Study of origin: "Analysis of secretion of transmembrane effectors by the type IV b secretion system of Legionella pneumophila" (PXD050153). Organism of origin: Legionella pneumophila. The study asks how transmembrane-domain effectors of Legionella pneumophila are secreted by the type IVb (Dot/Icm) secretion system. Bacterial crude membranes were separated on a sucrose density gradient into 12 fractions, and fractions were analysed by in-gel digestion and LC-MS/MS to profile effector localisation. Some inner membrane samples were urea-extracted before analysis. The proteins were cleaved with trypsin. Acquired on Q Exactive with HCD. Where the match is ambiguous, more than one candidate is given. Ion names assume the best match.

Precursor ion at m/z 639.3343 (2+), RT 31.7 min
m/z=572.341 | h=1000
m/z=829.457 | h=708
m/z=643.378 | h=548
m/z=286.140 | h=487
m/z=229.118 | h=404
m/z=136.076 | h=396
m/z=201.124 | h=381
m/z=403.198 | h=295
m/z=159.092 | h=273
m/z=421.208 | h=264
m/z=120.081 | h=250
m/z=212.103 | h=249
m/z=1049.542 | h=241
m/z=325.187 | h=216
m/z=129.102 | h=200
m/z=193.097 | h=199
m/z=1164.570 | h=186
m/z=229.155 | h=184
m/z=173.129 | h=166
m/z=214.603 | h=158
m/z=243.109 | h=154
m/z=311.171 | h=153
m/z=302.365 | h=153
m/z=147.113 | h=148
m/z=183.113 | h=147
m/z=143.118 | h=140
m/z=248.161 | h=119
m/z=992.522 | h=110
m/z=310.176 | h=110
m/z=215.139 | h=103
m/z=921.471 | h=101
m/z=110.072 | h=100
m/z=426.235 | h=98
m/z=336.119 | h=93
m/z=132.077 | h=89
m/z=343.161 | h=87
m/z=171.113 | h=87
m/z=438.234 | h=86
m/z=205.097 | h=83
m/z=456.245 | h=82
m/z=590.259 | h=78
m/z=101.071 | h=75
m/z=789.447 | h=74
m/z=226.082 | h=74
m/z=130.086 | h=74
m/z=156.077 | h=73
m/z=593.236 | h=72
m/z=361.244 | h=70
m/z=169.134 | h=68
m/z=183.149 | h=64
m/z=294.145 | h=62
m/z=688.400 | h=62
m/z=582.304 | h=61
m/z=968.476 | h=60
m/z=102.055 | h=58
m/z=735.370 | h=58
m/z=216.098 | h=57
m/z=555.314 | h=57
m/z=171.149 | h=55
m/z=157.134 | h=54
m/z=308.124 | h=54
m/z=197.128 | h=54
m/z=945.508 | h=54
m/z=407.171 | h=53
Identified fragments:
y1 +K 147.113
y2 +T 248.161
y3 +I 361.244
y5 +PN 572.341
y6 +A 643.378
y7 +W 829.457
y8 +Y 992.522
y9 +G 1049.542
y10 +D 1164.570
b2 +ID 229.118
b3 +G 286.140
y1-H2O 129.102
y1-NH3 130.086
y5-NH3 555.314
a2 201.124
internal IT-H2O 197.128
internal PN 212.103
internal IT 215.139
internal PNI 325.187
internal DGY 336.119
internal GYW 407.171
internal PNIT 426.235
Y immonium 136.076
W immonium 159.092
Potential peptides: {"IDGYWAPNITK": "probable, 90%"}
Molecular formula: C60H88N14O17
Calculated monoisotopic mass: 1276.6452 Da
Error: +6.9 ppm
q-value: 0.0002
Stretches of unproven order: P7-N8